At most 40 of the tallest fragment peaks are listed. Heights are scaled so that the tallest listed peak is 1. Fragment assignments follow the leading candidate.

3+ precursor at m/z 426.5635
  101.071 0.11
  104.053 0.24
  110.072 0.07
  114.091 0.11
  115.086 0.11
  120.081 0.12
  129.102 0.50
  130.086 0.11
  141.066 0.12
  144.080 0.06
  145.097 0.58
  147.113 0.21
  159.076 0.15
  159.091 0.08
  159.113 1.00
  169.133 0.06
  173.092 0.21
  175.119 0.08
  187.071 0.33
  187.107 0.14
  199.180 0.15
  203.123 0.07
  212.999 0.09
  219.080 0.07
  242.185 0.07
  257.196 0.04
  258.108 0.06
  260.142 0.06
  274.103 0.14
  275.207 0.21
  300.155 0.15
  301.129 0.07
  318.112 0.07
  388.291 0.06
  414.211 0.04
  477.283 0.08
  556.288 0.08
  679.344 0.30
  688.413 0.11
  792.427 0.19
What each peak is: immonium M = 104.053; y1-H2O+ = 129.102; y1-NH3+ = 130.086; y1+ = 147.113; a2+ = 159.113; b2+ = 187.107; y2-H2O+ = 257.196; internal SDA = 274.103; y2+ = 275.207; internal GEL = 300.155; internal DAM = 318.112; y4+ = 477.283; y6+ = 679.344; y7+ = 792.427
Candidates:
1) SVGELISDAMKK	0.99
PTMs: none
Calculated mass: 1276.6697 Da
Share of listed intensity explained: 52%
From protein: Heat shock protein 60 (DPMN_062056, A0A9D4HIY9)
Location: 186-197
Observed mass: 1276.669 Da
Residues whose order the peaks leave open: S1-V2, G3-L5, S7-D8, A9-M10

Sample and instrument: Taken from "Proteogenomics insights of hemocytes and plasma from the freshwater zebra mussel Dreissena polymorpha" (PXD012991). This sample is of Dreissena polymorpha origin. Proteolysis was carried out with trypsin. Measurements were performed with Q Exactive as the instrument.